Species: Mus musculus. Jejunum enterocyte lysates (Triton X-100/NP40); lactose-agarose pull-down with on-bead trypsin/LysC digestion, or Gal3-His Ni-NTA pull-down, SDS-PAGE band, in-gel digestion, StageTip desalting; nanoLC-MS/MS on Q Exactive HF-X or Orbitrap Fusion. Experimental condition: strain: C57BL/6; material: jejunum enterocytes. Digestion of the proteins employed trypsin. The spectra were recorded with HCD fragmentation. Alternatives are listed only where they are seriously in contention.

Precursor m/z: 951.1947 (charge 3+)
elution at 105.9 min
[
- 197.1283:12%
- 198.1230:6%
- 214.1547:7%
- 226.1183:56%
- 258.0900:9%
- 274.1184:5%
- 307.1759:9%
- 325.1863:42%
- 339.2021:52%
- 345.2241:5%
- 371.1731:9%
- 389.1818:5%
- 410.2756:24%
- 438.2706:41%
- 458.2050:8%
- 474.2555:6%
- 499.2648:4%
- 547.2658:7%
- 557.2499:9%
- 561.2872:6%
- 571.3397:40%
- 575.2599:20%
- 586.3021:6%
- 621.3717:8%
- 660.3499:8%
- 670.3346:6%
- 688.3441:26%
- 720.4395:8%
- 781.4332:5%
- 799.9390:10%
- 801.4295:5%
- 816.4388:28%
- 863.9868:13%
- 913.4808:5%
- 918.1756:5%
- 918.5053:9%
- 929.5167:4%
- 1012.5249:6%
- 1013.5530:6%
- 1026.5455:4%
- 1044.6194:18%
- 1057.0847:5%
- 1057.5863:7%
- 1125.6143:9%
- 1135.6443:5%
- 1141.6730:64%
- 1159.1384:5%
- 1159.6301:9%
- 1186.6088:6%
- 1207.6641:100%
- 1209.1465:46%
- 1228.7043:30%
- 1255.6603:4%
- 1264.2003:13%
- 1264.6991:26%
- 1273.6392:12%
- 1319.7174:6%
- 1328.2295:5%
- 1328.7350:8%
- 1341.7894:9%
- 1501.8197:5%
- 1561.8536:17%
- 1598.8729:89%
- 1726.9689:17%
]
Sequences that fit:
1) VPQLPGFSWIKPC(cam)LSPPNIVYIGLR [very high, 99%]
PTMs: carbamidomethylation on C13; Elemental formula: C136H211N33O32S; Intensity explained: 81%; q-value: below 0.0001; Protein match: Arginase-2, mitochondrial (Arg2, O08691); Protein positions: 175-199; Species: Mus musculus; Residues whose order the peaks leave open: G6-F7, S8-W9, P17-I19, Y21-I22, G23-R25
Peak annotations:
[
- 197.1283:12% <b2>
- 198.1230:6% <internal PQ-CO>
- 214.1547:7% <none>
- 226.1183:56% <internal PQ>
- 258.0900:9% <internal PC(cam)>
- 274.1184:5% <internal SW>
- 307.1759:9% <b3-H2O>
- 325.1863:42% <b3>
- 339.2021:52% <internal PQL>
- 345.2241:5% <y3>
- 371.1731:9% <internal PC(cam)L>
- 389.1818:5% <internal PGFS>
- 410.2756:24% <a4>
- 438.2706:41% <b4>
- 458.2050:8% <internal PC(cam)LS>
- 474.2555:6% <none>
- 499.2648:4% <none>
- 547.2658:7% <none>
- 557.2499:9% <none>
- 561.2872:6% <none>
- 571.3397:40% <y10++>
- 575.2599:20% <internal PGFSW>
- 586.3021:6% <none>
- 621.3717:8% <y5>
- 660.3499:8% <none>
- 670.3346:6% <none>
- 688.3441:26% <internal PGFSWI>
- 720.4395:8% <y6>
- 781.4332:5% <none>
- 799.9390:10% <y14++>
- 801.4295:5% <none>
- 816.4388:28% <none>
- 863.9868:13% <y15++>
- 913.4808:5% <none>
- 918.1756:5% <y24+++>
- 918.5053:9% <y24+++ M+1>
- 929.5167:4% <none>
- 1012.5249:6% <b9>
- 1013.5530:6% <none>
- 1026.5455:4% <none>
- 1044.6194:18% <y9>
- 1057.0847:5% <y18++>
- 1057.5863:7% <y18++ M+1>
- 1125.6143:9% <b10>
- 1135.6443:5% <none>
- 1141.6730:64% <y10>
- 1159.1384:5% <y20++>
- 1159.6301:9% <y20++ M+1>
- 1186.6088:6% <none>
- 1207.6641:100% <y21++>
- 1209.1465:46% <none>
- 1228.7043:30% <y11>
- 1255.6603:4% <none>
- 1264.2003:13% <y22++>
- 1264.6991:26% <y22++ M+1>
- 1273.6392:12% <none>
- 1319.7174:6% <y23-NH3++>
- 1328.2295:5% <y23++>
- 1328.7350:8% <y23++ M+1>
- 1341.7894:9% <y12>
- 1501.8197:5% <y13>
- 1561.8536:17% <none>
- 1598.8729:89% <y14>
- 1726.9689:17% <y15>
]